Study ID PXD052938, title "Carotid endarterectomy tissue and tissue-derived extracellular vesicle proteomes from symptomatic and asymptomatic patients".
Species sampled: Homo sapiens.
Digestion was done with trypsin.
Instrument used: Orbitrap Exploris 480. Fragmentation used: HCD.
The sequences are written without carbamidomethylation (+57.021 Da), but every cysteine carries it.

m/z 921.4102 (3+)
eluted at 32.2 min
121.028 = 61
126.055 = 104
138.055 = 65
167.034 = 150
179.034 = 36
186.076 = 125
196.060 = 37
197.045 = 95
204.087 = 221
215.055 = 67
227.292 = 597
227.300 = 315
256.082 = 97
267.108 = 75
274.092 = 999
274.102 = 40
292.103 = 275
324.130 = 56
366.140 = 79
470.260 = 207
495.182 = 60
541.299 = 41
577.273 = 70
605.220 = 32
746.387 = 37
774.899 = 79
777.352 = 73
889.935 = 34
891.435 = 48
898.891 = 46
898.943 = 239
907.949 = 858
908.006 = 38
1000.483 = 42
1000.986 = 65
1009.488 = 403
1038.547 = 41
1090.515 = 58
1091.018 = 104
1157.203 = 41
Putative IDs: no confident match
Measured neutral mass: 2761.209 Da